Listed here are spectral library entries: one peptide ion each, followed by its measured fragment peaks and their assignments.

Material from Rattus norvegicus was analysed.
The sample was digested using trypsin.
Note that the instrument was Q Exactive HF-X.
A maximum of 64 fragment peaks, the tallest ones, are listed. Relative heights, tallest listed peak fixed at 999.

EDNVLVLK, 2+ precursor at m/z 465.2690
201.120;61
209.060;83
213.160;366 = int. VL
214.120;125 = int. NV
217.080;97 = a2
218.460;48
227.070;366 = b2-H2O
230.080;98 = int. DN
233.090;65
235.120;76
242.190;135
243.140;53
243.170;55 = y2-NH3
260.200;999 = y2
261.200;82
278.080;69
281.140;41
284.120;65
285.130;45
296.090;169
312.120;46
312.230;73 = int. VLV
313.110;119
322.150;76
323.100;106
324.080;50
326.240;65
327.200;185
329.150;77
330.950;42
341.070;63
341.110;667 = b3-H2O
359.270;458 = y3
361.030;80
362.020;114
364.650;58
377.150;362
395.150;373
396.160;51
412.180;498
414.180;45
426.270;91 = int. NVLV
440.180;326 = b4-H2O
442.230;48 = int. DNVL
472.350;723 = y4
482.320;50
488.320;69
507.270;49
508.240;299
520.140;57
536.240;49
553.260;56 = b5-H2O
571.420;157 = y5
574.270;61
578.300;157
579.310;289
581.400;80
685.460;178 = y6
765.380;80
791.530;47
800.480;48 = y7
Posterior probability: 0.99

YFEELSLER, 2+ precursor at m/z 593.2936
201.120;22
207.110;64
215.140;17
224.100;15
226.150;85
231.100;20
235.110;66
238.120;25
241.080;20 = int. EE-H2O
242.110;41
243.130;21
249.120;77
259.090;50 = int. EE
269.120;21
277.120;95
278.120;13
283.140;999 = a2
284.150;117
287.140;41
304.160;65 = y2
311.140;213 = b2
312.150;31
330.170;20
339.240;15
348.190;26
354.160;20
355.070;12
372.180;15
400.220;21 = y3-NH3
406.160;56 = int. FEE
409.220;35
412.260;30
417.240;74 = y3
422.160;13
423.180;25
426.240;78
440.180;50 = b3
441.190;37
445.250;11
459.210;15 = int. EELS
487.250;18 = y4-NH3
497.280;32
504.280;322 = y4
506.290;13
510.270;17
524.200;11
551.220;13 = b4-H2O
569.220;23 = b4
598.330;90
617.360;351 = y5
619.360;12
625.300;19
711.410;27
728.390;58 = y6-H2O
746.400;419 = y6
768.440;85
812.480;15
839.470;76
840.460;27
857.440;131 = y7-H2O
875.450;950 = y7
1022.510;254 = y8
1024.510;17
1073.530;14
Posterior probability: 0.99

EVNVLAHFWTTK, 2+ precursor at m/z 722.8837
201.120;999 = a2
202.130;71
203.100;60
209.100;107
211.110;325 = b2-H2O
213.530;108
214.120;266 = int. VN
215.140;106
216.100;135
229.120;336 = b2
230.150;93 = y2-H2O
243.130;75
248.160;268 = y2
249.160;61
261.140;112
285.130;132
288.200;79
313.190;74 = int. VNV
322.190;164 = int. LAH
325.150;910 = b3-H2O
327.200;98 = int. NVL
341.180;82
343.160;867 = b3
349.210;243 = y3
356.170;234 = int. AHF
379.200;74
383.220;92
396.220;268
410.210;70 = y6²⁺
414.240;157
424.220;228 = b4-H2O
442.230;233 = b4
469.260;142
471.220;95
502.270;83 = y8²⁺
535.290;474 = y4
542.250;83 = int. AHFW
568.320;61
608.830;117 = y10²⁺
627.340;79
643.370;80
655.330;132
664.350;61 = y5-H2O
682.360;508 = y5
713.880;60 = precursor-H2O²⁺
714.380;62 = precursor-NH3²⁺
745.390;69 = b7-H2O
758.390;113
763.410;70 = b7
801.400;64 = y6-H2O
819.410;488 = y6
872.430;124 = y7-H2O
890.450;646 = y7
901.440;63
905.460;111
910.490;83 = b8
985.520;106 = y8-H2O
1000.510;253
1003.540;602 = y8
1013.520;69
1102.600;178 = y9
1113.600;72
1184.630;109
1216.650;238 = y10
Posterior probability: 0.99

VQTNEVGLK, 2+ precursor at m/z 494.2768
200.140;59 = a2
201.120;37
211.110;289 = b2-NH3
215.140;54
216.100;109 = int. TN
226.080;33
226.120;89
228.110;28
228.130;283 = b2
244.090;92
257.140;105
260.200;128 = y2
262.140;33
273.130;118
283.120;56
285.130;112
286.140;60 = int. EVG
301.130;127
309.120;53
311.210;49
317.220;611 = y3
327.130;32 = int. TNE-H2O
328.110;32
343.160;42 = int. NEV
345.140;188 = int. TNE
349.170;75
400.180;44
416.290;330 = y4
426.730;111
435.740;255 = y8-H2O²⁺
438.160;47
444.210;28 = int. TNEV
456.170;89
476.760;46
483.220;29
485.270;44 = precursor-H2O²⁺
492.210;39
501.230;79
515.250;29
527.320;35 = y5-H2O
537.230;66
541.260;46
545.330;101 = y5
555.240;53 = b5-NH3
586.320;39
596.310;48
611.280;37
612.260;51
614.320;35
642.340;41 = y6-NH3
659.380;171 = y6
660.370;35
670.340;37
687.370;171
688.360;33
724.360;54
742.400;39 = y7-H2O
743.390;67 = y7-NH3
760.420;999 = y7
853.450;92
854.430;33
870.460;52 = y8-H2O
871.450;269 = y8-NH3
888.470;123 = y8
Posterior probability: 0.99

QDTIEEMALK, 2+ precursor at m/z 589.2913
201.120;269
212.100;83
213.900;158
215.140;141 = int. TI
216.100;111 = a2
217.080;61 = int. DT
218.150;58
226.080;209 = b2-H2O
227.070;165 = b2-NH3
229.120;123
234.140;97
241.080;57 = int. EE-H2O
242.180;80
243.130;99
244.090;250 = b2
259.090;116 = int. EE
260.200;404 = y2
283.100;56
327.130;239 = b3-H2O
328.110;170 = b3-NH3
331.230;334 = y3
332.130;96
345.140;62 = b3
370.160;91
372.120;131 = int. EEM-H2O
372.170;76
377.180;58
390.130;121 = int. EEM
395.190;374
396.180;82
413.200;152
423.190;57
441.200;70 = b4-NH3
443.160;105
461.170;179 = int. EEMA
462.270;294 = y4
463.280;59
546.260;70
563.250;78
569.260;69 = b5-H2O
571.270;61
571.780;57
573.310;56 = y5-H2O
574.250;79
577.280;112
580.290;489 = precursor-H2O²⁺
591.320;348 = y5
613.770;81
690.360;79
695.300;95
698.300;245 = b6-H2O
699.280;76 = b6-NH3
702.350;191 = y6-H2O
720.360;999 = y6
736.820;87
741.430;67
829.340;228 = b7-H2O
833.440;193 = y7
839.440;76
866.420;93
900.380;214 = b8-H2O
901.370;86 = b8-NH3
934.490;184 = y8
1049.520;128 = y9
Posterior probability: 0.99